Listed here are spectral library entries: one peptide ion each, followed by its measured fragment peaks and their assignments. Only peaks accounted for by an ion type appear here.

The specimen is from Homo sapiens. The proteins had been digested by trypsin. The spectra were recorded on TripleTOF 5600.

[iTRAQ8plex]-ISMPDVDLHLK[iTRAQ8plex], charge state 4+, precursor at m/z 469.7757
104.055|267 immonium M
110.073|463 immonium H
305.211|373 intact tag
418.296|485 b1
427.180|462 internal PDVD
451.315|905 y1
477.329|98 a2
487.314|999 b2-H2O
505.330|481 b2
564.400|392 y2
636.359|100 b3
677.326|105 internal PDVDLH
701.459|108 y3
814.537|53 y4
1143.651|78 y7
Confidence in the match: 99%

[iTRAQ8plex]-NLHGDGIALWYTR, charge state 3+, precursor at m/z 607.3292
110.073|999 immonium H
136.078|111 immonium Y
158.090|79 y1-NH3
159.093|255 immonium W
175.121|197 y1
251.151|39 internal LH
259.143|87 y2-NH3
276.171|67 y2
305.211|92 intact tag
363.711|39 b4++
419.255|873 b1
439.231|102 y3
449.737|184 b6++
504.341|307 a2
506.280|62 b7++
532.335|679 b2
625.310|188 y4
669.400|67 b3
738.403|181 y5
809.437|288 y6
841.445|153 b5
979.550|190 y8
1082.584|53 b8
1094.556|57 y9
1151.581|238 y10
Confidence in the match: 99%

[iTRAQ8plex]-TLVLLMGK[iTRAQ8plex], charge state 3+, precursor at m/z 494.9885
104.055|123 immonium M
406.257|370 b1
451.314|144 y1
491.347|82 a2
501.330|134 b2-H2O
508.339|807 y2
519.345|808 b2
590.420|157 a3
618.406|999 b3
639.370|308 y3
731.504|316 b4
752.467|72 y4
844.571|166 b5
865.560|31 y5
Confidence in the match: 99%

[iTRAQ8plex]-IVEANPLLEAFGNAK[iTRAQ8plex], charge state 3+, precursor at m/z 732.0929
418.290|288 b1
451.317|391 y1
517.375|118 b2
522.356|136 y2
646.419|85 b3
693.407|473 y4
831.487|999 b5
840.479|202 y5
911.509|101 y6
1023.610|34 b7-H2O
1040.564|76 y7
1041.623|245 b7
1153.655|34 y8
Confidence in the match: 99%

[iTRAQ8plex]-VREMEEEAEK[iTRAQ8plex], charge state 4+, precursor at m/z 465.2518
102.056|517 immonium E
376.279|84 a1
451.317|999 y1
543.346|86 b2-NH3
562.356|270 y2-H2O
580.359|276 y2
604.306|503 b7++
651.385|90 y3
672.387|141 b3-NH3
689.418|110 b3
803.448|89 b4-NH3
820.453|137 b4
921.509|181 a5
949.506|351 b5
1078.555|387 b6
1278.622|129 b8
Confidence in the match: 99%

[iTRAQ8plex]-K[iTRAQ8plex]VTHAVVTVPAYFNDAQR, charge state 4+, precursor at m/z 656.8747
110.073|735 immonium H
136.076|712 immonium Y
141.102|477 internal PA-CO
169.097|381 internal PA
175.121|230 y1
286.155|253 y2-NH3
305.214|203 intact tag
332.162|164 internal PAY
369.265|213 b1++
374.220|584 y3
382.577|410 b5+++
418.791|213 b2++
469.309|279 b3++
489.246|197 y4
537.849|445 b4++
603.286|535 y5
652.363|150 precursor-H2O++++
672.429|148 b7++
750.350|525 y6
913.407|999 y7
984.458|523 y8
1074.672|338 b4
1081.506|700 y9
1145.719|501 b5
1244.796|568 b6
1426.897|818 b8-H2O
Confidence in the match: 99%